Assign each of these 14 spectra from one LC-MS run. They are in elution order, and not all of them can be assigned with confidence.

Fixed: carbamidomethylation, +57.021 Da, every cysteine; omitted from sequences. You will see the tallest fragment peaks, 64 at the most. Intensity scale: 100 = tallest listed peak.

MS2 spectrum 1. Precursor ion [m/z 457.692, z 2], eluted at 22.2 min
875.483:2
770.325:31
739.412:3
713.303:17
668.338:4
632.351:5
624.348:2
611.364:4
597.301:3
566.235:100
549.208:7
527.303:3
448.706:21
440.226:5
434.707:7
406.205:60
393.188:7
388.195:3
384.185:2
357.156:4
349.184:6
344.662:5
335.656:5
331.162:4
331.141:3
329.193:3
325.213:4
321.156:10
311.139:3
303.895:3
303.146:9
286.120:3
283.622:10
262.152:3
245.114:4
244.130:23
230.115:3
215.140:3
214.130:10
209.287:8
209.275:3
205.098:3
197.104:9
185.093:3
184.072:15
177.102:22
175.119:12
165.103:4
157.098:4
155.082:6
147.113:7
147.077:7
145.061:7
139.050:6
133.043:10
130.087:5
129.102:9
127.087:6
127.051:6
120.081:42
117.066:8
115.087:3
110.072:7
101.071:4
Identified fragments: y1 +R at 175.119, y2 +S at 262.152, y3 +S at 349.184, y4 +G at 406.205, y5 +C at 566.235, y5 2+ at 283.622, y6 +F at 713.303, y6 2+ at 357.156, y7 +G at 770.325, b2 +GS at 145.061, y4-H2O at 388.195, y5-NH3 at 549.208, b2-H2O at 127.051, b3-H2O at 184.072, b4-H2O at 331.141, a2 at 117.066, internal GF-CO at 177.102, internal GF at 205.098, imm(F) at 120.081, imm(C(cam)) at 133.043
Sequence: GSGFCGSSR [99%]
Formula: C35H55N13O14S

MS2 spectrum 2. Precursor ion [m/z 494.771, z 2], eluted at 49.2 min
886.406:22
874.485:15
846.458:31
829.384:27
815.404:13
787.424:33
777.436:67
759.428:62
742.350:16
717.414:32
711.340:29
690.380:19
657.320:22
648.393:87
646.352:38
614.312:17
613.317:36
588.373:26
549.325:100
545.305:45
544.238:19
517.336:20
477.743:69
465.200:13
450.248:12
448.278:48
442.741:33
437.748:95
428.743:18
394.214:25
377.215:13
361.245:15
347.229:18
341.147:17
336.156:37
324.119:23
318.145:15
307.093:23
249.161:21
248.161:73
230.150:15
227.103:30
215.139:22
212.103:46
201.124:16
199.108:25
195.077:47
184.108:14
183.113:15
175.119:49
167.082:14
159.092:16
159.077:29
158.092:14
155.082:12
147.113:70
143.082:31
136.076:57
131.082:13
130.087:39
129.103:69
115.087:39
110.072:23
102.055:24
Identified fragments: y1 +K at 147.113, y2 +T at 248.161, y3 +V at 347.229, y4 +T at 448.278, y5 +T at 549.325, y6 +V at 648.393, y7 +E at 777.436, y8 +P at 874.485, y8 2+ at 437.748, b2 +(carb)-AP at 212.103, b3 +E at 341.147, y1-H2O at 129.103, y1-NH3 at 130.087, y2-H2O at 230.150, y7-H2O at 759.428, y8-H2O 2+ at 428.743, a2 at 184.108, imm(E) at 102.055
Sequence: (carb)-APEVTTVTK [99%]
Formula: C42H73N11O16

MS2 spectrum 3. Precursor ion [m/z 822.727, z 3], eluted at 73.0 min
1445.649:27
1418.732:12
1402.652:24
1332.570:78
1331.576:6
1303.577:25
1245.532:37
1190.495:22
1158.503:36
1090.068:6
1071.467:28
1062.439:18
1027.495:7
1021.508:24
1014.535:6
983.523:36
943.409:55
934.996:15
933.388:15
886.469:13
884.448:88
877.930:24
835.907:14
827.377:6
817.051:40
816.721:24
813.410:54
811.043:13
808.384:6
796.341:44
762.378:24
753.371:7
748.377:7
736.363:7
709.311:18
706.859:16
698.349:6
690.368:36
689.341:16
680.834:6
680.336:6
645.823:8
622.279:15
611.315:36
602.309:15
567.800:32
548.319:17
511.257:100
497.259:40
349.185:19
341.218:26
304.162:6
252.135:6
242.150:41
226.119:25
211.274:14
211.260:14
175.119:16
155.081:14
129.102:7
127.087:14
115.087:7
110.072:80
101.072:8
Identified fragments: y1 +R at 175.119, y3 +SS at 349.185, y6 +GSQ(deam) at 622.279, y7 +S at 709.311, y8 +S at 796.341, y9 +F at 943.409, y10 +Q at 1071.467, y11 +S at 1158.503, y12 +S at 1245.532, y13 +S at 1332.570, y14 +L at 1445.649, y16 2+ +AH at 827.377, b7 at 813.410, b8 +A at 884.448, b9 +H at 1021.508, b9 2+ at 511.257, b10 2+ +L at 567.800, b11 2+ +S at 611.315, b13 2+ +SS at 698.349, b14 2+ +Q at 762.378, b15 2+ +F at 835.907, b2-NH3 2+ at 127.087, b11-H2O 2+ at 602.309, b12-H2O 2+ at 645.823, b13-H2O 2+ at 689.341, b14-H2O 2+ at 753.371, precursor-H2O 3+ at 816.721, precursor-NH3 3+ at 817.051, imm(Q) at 101.072, imm(H) at 110.072
Sequence: RLLEGEDAHLSSSQFSSGSQ(deam)SSR [99%]
Formula: C100H160N32O41

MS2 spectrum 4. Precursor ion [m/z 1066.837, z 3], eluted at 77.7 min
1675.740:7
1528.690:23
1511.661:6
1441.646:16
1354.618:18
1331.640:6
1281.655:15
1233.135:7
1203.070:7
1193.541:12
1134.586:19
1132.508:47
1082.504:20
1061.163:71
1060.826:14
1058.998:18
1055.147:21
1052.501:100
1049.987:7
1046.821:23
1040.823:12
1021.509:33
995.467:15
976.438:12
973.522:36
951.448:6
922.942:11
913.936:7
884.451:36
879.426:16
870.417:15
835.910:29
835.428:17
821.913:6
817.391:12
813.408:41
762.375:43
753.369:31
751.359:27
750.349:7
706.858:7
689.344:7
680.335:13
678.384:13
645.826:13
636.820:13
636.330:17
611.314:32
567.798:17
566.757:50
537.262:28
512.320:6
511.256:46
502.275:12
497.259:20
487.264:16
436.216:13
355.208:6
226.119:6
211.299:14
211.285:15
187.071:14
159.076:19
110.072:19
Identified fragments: y4 at 436.216, y5 +T at 537.262, y6 +V at 636.330, y7 +D at 751.359, y9 +SR(cit) at 995.467, y10 +S at 1082.504, y13 +GSQ at 1354.618, y14 +S at 1441.646, y15 +S at 1528.690, y16 +F at 1675.740, y23 2+ at 1193.541, b4 at 512.320, b7 +GED at 813.408, b8 +A at 884.451, b9 +H at 1021.509, b9 2+ at 511.256, b10 +L at 1134.586, b10 2+ at 567.798, b11 2+ +S at 611.314, b14 2+ +SSQ at 762.375, b15 2+ +F at 835.910, b16 2+ +S at 879.426, b17 2+ +S at 922.942, b18 2+ +G at 951.448, b20 2+ +SQ at 1058.998, y15-NH3 at 1511.661, b12-H2O 2+ at 645.826, b13-H2O 2+ at 689.344, b14-H2O 2+ at 753.369, b16-H2O 2+ at 870.417, b17-H2O 2+ at 913.936, b20-H2O 2+ at 1049.987, precursor-H2O 3+ at 1060.826, precursor-NH3 3+ at 1061.163, internal EG-CO at 159.076, internal EG at 187.071, imm(H) at 110.072
Sequence: RLLEGEDAHLSSSQFSSGSQSSR(cit)DVTSSSR [99%]
Formula: C128H208N42O54

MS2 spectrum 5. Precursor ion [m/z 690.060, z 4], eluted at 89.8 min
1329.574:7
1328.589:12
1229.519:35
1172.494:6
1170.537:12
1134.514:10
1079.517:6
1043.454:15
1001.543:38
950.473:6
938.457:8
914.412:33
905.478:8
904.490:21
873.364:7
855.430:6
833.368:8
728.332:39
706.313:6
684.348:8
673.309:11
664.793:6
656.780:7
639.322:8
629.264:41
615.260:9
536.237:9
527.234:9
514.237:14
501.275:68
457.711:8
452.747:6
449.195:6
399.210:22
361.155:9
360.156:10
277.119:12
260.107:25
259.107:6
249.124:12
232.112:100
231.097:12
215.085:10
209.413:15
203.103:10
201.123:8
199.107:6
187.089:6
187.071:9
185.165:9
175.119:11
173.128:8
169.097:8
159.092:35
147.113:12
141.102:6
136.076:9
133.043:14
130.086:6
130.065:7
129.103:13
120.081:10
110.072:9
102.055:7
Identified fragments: y1 +R at 175.119, y3 +HS at 399.210, y4 +D at 514.237, y5 +D at 629.264, y6 +V at 728.332, y7 +W at 914.412, y7 2+ at 457.711, y8 +E at 1043.454, y9 +E at 1172.494, y11 +VG at 1328.589, y11 2+ at 664.793, y20 2+ at 1134.514, b2 +CV at 260.107, b3 +T at 361.155, b11 at 1229.519, b11 2+ at 615.260, y7-NH3 2+ at 449.195, b12-H2O 2+ at 656.780, b13-H2O 2+ at 706.313, a1 at 133.043, a2 at 232.112, internal VT-CO at 173.128, internal EG at 187.071, internal PT at 199.107, internal VT at 201.123, internal TE-CO at 203.103, internal TE at 231.097, imm(E) at 102.055, imm(H) at 110.072, imm(W) at 159.092
Sequence: CVTEGQ(deam)GDRQPTVVGEEWVDDHSR [50%]; alternatively CVTEGQGDRQ(deam)PTVVGEEWVDDHSR [45%]

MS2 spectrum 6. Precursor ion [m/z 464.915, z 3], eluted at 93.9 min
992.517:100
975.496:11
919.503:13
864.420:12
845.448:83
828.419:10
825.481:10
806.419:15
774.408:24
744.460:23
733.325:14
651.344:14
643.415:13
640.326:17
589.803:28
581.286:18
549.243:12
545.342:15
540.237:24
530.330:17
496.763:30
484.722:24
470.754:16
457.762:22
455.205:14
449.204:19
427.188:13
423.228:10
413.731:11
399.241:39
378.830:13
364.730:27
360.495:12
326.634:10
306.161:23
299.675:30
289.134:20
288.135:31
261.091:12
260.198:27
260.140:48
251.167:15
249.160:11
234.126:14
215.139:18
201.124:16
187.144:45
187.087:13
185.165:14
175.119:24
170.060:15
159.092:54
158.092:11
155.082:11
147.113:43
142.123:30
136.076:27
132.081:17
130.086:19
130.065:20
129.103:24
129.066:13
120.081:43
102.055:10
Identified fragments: y1 +K at 147.113, y2 +I at 260.198, y4 +RE at 545.342, y6 +ND at 774.408, y7 +A at 845.448, y7 2+ at 423.228, y8 +F at 992.517, y8 2+ at 496.763, y9 2+ +W at 589.803, y10 2+ +T at 640.326, b2 +IT at 215.139, y1-H2O at 129.103, y1-NH3 at 130.086, y7-NH3 at 828.419, y8-NH3 at 975.496, y9-NH3 2+ at 581.286, a2 at 187.144, internal TW-CO at 260.140, internal TW at 288.135, imm(E) at 102.055, imm(F) at 120.081, imm(W) at 159.092
Sequence: ITWFANDREIK [99%]
Formula: C64H97N17O18

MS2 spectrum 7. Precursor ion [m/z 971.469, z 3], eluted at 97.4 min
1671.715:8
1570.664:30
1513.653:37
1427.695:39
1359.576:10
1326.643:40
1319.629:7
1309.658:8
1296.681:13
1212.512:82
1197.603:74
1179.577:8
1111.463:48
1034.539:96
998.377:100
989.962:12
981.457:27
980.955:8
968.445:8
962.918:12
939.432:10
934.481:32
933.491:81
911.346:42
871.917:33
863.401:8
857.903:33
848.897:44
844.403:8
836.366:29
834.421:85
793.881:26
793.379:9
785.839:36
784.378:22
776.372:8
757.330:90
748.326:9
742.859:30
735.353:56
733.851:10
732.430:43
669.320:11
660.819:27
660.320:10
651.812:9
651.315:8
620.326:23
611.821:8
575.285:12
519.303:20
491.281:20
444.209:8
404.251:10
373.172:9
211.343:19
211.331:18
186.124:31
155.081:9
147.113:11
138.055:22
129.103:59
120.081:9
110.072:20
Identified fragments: y1 +K at 147.113, y4 +SVA at 404.251, y5 +S at 491.281, y6 +E at 620.326, y7 +D at 735.353, y8 +V at 834.421, y9 +V at 933.491, y10 +T at 1034.539, y11 +Y at 1197.603, y12 +E at 1326.643, y13 +T at 1427.695, b2 +GK at 186.124, b5 +PVH at 519.303, b8 +HFM at 934.481, b10 2+ +NT at 575.285, b12 2+ +ST at 669.320, b13 2+ +F at 742.859, b14 2+ +T at 793.379, b15 2+ +E at 857.903, b16 2+ +Y at 939.432, b17 2+ +T at 989.962, y1-H2O at 129.103, y11-H2O at 1179.577, b12-H2O at 1319.629, b12-H2O 2+ at 660.320, b12-NH3 2+ at 660.819, b13-H2O 2+ at 733.851, b14-H2O 2+ at 784.378, b15-H2O 2+ at 848.897, b17-H2O 2+ at 980.955, b17-NH3 2+ at 981.457, imm(H) at 110.072, imm(F) at 120.081, b14 2+ isotope at 793.881
Sequence: GKPVHHFMNTSTFTEYTVVDESSVAK with an M+1 precursor [90%]
Formula: C129H195N33O42S

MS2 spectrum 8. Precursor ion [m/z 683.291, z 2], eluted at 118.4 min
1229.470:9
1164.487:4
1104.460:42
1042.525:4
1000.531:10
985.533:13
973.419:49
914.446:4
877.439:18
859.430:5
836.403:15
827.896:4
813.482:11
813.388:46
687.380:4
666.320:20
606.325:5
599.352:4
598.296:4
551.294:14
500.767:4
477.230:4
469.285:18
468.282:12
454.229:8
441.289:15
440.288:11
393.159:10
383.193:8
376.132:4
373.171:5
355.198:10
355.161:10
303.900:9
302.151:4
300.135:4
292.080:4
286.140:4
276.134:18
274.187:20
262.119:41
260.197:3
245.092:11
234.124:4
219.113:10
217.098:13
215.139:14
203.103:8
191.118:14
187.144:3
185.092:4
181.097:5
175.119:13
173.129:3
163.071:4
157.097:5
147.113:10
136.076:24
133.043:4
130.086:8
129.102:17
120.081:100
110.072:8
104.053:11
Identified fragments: y1 +R at 175.119, y2 +V at 274.187, y4 +YN at 551.294, y5 +N(deam) at 666.320, y6 +F at 813.388, y7 +C at 973.419, y8 +M at 1104.460, b2 +FN at 262.119, b3 +M at 393.159, b2-NH3 at 245.092, b3-NH3 at 376.132, a2 at 234.124, internal MC at 292.080, imm(M) at 104.053, imm(F) at 120.081, imm(C(cam)) at 133.043, imm(Y) at 136.076
Sequence: FNMCFN(deam)YNVR [98%]
Formula: C60H84N16O17S2

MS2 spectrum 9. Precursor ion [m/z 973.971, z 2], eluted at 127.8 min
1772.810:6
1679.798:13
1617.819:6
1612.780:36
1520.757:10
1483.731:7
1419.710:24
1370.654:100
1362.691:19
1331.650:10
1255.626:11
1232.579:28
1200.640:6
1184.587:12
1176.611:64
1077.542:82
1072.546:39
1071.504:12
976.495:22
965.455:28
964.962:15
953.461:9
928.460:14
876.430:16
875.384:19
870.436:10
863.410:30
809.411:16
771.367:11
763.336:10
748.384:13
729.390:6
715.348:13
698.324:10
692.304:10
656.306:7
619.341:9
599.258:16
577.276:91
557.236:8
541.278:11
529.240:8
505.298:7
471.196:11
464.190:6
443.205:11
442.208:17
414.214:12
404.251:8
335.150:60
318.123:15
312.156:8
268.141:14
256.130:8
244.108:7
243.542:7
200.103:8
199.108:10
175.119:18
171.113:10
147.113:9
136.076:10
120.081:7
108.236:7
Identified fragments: y1 +R at 175.119, y2 +C at 335.150, y3 +E at 464.190, y4 +I at 577.276, y5 +D at 692.304, y6 +A at 763.336, y7 +L at 876.430, y9 +PV at 1072.546, y10 +C at 1232.579, y11 +V at 1331.650, y14 +GYQ at 1679.798, b2 +(pyro)-QR at 268.141, b6 at 715.348, b7 +C at 875.384, b9 +PV at 1071.504, b10 +L at 1184.587, b11 +A at 1255.626, b12 +D at 1370.654, b13 +I at 1483.731, b14 +E at 1612.780, b15 +C at 1772.810, y2-NH3 at 318.123, b4-NH3 at 471.196, b5-NH3 at 599.258, b6-NH3 at 698.324, precursor-H2O 2+ at 964.962, precursor-NH3 2+ at 965.455, imm(Y) at 136.076
Sequence: (pyro)-QRGYQVCPVLADIECR [99%]
Formula: C82H131N25O26S2
Apparently also in the isolation window: LTDPTGWVTIDENTGSIK, charge 2, m/z 973.99; its peaks: y1 at 147.113, y4 at 404.251, y5 at 505.298, y6 at 619.341, y7 at 748.384, b7 at 771.367, y8 at 863.410, b8 at 870.436, y9 at 976.495, y10 at 1077.542, y11 at 1176.611, y12 at 1362.691, y13 at 1419.710, y14 at 1520.757, y15 at 1617.819

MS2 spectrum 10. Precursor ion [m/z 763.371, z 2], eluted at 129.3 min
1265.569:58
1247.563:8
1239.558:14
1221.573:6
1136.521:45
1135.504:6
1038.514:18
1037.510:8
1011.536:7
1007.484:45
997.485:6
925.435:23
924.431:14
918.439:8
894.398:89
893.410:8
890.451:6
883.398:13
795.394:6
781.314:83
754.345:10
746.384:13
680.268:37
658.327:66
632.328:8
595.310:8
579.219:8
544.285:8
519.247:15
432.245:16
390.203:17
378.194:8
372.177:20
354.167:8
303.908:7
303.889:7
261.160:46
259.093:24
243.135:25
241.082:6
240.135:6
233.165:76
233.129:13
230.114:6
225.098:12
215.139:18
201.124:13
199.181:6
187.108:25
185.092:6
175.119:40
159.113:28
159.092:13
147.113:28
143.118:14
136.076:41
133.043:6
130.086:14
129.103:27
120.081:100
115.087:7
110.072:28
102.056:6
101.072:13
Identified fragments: y1 +R at 175.119, y4 +Q(deam)CD at 579.219, y5 +T at 680.268, y6 +T at 781.314, y7 +L at 894.398, y8 +L at 1007.484, y9 +E at 1136.521, y10 +E at 1265.569, b2 +FL at 261.160, b3 +E at 390.203, b4 +E at 519.247, b5 +L at 632.328, y10-H2O at 1247.563, a2 at 233.165, internal LT at 215.139, internal EE-H2O at 241.082, internal LE at 243.135, internal EE at 259.093, internal LEE-H2O at 354.167, internal LEE at 372.177, imm(E) at 102.056, imm(F) at 120.081, imm(C(cam)) at 133.043
Sequence: FLEELLTTQ(deam)CDR [90%]
Formula: C65H104N16O24S

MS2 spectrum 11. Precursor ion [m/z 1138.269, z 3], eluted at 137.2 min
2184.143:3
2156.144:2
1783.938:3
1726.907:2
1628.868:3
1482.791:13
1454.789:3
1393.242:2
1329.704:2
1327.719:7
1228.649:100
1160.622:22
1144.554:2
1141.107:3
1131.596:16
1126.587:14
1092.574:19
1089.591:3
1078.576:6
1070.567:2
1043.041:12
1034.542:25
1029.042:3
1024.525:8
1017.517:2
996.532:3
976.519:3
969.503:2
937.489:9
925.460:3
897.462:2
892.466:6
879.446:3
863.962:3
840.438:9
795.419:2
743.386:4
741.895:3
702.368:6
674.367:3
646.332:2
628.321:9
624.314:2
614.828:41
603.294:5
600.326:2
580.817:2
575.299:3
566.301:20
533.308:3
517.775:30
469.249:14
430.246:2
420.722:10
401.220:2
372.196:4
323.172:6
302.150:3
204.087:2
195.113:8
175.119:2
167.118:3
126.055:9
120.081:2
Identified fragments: y1 +R at 175.119, y6 at 646.332, y7 +P at 743.386, y7 2+ at 372.196, y8 +P at 840.438, y8 2+ at 420.722, y9 +P at 937.489, y9 2+ at 469.249, y10 +P at 1034.542, y10 2+ at 517.775, y11 +P at 1131.596, y11 2+ at 566.301, y12 +P at 1228.649, y12 2+ at 614.828, y13 +V at 1327.719, y16 +PGF at 1628.868, y22 2+ at 1126.587, b6 at 628.321, b9 +PPG at 879.446, b11 +PL at 1089.591, b12 +A at 1160.622, b12 2+ at 580.817, b15 +PPQ at 1482.791, b15 2+ at 741.895, b17 +PF at 1726.907, b17 2+ at 863.962, b18 +G at 1783.938, b18 2+ at 892.466, b20 2+ +PG at 969.503, b21 2+ +F at 1043.041, b22 +V at 2184.143, b22 2+ at 1092.574, b23 2+ +P at 1141.107, y10-NH3 at 1017.517, a6 at 600.326, a15 at 1454.789, a22 at 2156.144, internal PP-CO at 167.118, internal PP at 195.113, internal PFG at 302.150, internal PPQ at 323.172, internal PGFV at 401.220, internal PPGPLA at 533.308, internal PFGPGF at 603.294, internal PPQPFG at 624.314, imm(F) at 120.081
Sequence: GPRGPYPPGPLAPPQPFGPGFVPPPPPPPYGPGR with an M+1 precursor [90%]
Formula: C166H235N41O38

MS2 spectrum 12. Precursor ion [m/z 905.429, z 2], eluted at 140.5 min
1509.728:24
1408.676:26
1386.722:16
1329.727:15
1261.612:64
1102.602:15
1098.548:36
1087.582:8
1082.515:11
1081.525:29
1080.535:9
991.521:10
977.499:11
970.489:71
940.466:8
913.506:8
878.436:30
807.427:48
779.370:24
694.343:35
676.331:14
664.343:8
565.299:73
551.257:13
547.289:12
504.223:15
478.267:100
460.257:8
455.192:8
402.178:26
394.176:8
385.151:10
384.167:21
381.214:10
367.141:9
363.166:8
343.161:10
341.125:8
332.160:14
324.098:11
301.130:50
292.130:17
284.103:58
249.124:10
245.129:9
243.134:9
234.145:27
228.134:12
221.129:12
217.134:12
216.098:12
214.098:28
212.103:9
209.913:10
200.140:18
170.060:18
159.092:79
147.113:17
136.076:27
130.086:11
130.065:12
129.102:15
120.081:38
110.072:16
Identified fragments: y1 +K at 147.113, y2 +S at 234.145, y3 +F at 381.214, y4 +P at 478.267, y5 +S at 565.299, y6 +Q(deam) at 694.343, y7 +L at 807.427, y8 +Y at 970.489, y9 +Q at 1098.548, y10 +Y at 1261.612, y11 +F at 1408.676, y12 +T at 1509.728, b2 +WN at 301.130, b3 +T at 402.178, y1-H2O at 129.102, y1-NH3 at 130.086, y4-H2O at 460.257, y5-H2O at 547.289, y6-H2O at 676.331, y9-H2O at 1080.535, y9-NH3 at 1081.525, b2-NH3 at 284.103, b3-H2O at 384.167, b3-NH3 at 385.151, internal NT at 216.098, internal PF-CO at 217.134, internal TF-CO at 221.129, internal LQ(deam) at 243.134, internal PF at 245.129, internal TF at 249.124, internal YQ at 292.130, internal SPF at 332.160, internal NTF at 363.166, internal YQY at 455.192, imm(F) at 120.081, imm(Y) at 136.076, imm(W) at 159.092
Sequence: WNTFYQYLQ(deam)SPFSK [99%]
Formula: C88H116N18O24

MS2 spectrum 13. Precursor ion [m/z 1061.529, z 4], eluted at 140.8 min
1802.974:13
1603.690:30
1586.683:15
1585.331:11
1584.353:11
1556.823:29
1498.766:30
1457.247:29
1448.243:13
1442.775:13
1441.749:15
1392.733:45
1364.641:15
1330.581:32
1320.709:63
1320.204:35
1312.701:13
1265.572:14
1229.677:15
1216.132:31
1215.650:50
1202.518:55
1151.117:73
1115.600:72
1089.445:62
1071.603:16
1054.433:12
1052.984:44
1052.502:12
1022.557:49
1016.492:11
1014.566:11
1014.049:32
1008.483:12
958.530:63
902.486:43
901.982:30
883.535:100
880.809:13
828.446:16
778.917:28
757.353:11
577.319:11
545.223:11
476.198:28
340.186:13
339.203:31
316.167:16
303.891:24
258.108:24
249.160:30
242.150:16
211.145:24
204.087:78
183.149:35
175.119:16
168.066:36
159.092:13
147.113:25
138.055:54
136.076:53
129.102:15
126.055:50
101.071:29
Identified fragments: y1 +K at 147.113, y8 at 883.535, y13 at 1442.775, y14 +N at 1556.823, y14 2+ at 778.917, y15 2+ +V at 828.446, y16 +F at 1802.974, y16 2+ at 901.982, y17 2+ +L at 958.530, y18 2+ +Q at 1022.557, y19 2+ +W at 1115.600, y20 2+ +A at 1151.117, y21 2+ +Q(deam) at 1215.650, y23 2+ +PI at 1320.709, y23 3+ at 880.809, y25 2+ +GS at 1392.733, y26 2+ +E at 1457.247, b10 at 1089.445, b10 2+ at 545.223, b11 +L at 1202.518, b12 +Q at 1330.581, b15 +EGS at 1603.690, y1-H2O at 129.102, y18-NH3 2+ at 1014.049, y26-H2O 2+ at 1448.243, b4-H2O at 476.198, b15-NH3 at 1586.683, a2 at 249.160, internal PI-CO at 183.149, internal PI at 211.145, internal QL at 242.150, internal QE at 258.108, internal PIQ(deam) at 340.186, imm(Q) at 101.071, imm(Y) at 136.076, imm(W) at 159.092, y16 2+ isotope at 902.486
Sequence: YLCGAHSDGQLQEGSPIQ(deam)AWQLFVNEESTIPRSPTVVK [90%]
Formula: C187H288N50O61S

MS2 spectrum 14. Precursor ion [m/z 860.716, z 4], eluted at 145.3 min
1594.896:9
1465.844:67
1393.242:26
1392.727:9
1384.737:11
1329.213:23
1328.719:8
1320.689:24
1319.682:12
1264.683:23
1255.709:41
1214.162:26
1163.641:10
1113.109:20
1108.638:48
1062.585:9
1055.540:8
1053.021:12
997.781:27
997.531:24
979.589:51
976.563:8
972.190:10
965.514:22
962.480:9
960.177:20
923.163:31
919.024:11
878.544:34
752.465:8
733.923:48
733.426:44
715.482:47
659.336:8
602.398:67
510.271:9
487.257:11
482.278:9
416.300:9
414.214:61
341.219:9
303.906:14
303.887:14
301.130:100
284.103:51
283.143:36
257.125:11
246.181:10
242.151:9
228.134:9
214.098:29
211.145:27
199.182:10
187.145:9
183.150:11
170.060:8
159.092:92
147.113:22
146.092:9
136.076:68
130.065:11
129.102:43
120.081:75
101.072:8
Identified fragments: y1 +K at 147.113, y3 +LR at 416.300, y5 +SV at 602.398, y6 +L at 715.482, y7 +Y at 878.544, y8 +T at 979.589, y9 +E at 1108.638, y10 +F at 1255.709, y12 +PL at 1465.844, y12 2+ at 733.426, y13 +E at 1594.896, y18 2+ at 1062.585, y19 2+ +T at 1113.109, y20 2+ +T at 1163.641, y21 2+ +T at 1214.162, y22 2+ +T at 1264.683, y23 2+ +Q at 1328.719, y24 2+ +Q at 1392.727, b2 +WN at 301.130, b3 +L at 414.214, y1-H2O at 129.102, b2-NH3 at 284.103, b4-NH3 at 510.271, internal PL-CO at 183.150, internal PL at 211.145, internal NL at 228.134, internal LQ at 242.151, internal QQ at 257.125, internal NLL at 341.219, internal EPLF at 487.257, imm(Q) at 101.072, imm(F) at 120.081, imm(Y) at 136.076, imm(W) at 159.092, y12 2+ isotope at 733.923, y23 2+ isotope at 1329.213
Sequence: WNLLQQQTTTTSSKNLEPLFETYLSVLRK with an M+1 precursor [85%]
Formula: C155H248N40O48

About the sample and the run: This one is from Homo sapiens. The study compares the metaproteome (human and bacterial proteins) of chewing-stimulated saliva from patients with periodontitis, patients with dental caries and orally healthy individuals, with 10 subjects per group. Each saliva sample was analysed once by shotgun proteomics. Sample conditions: material: stimulated saliva; extract: LysC and trypsin digest; method: nano-LC C18 reversed phase, Q Exactive HF, top12 DDA HCD. Cleaved with trypsin. Fragmentation mode: HCD.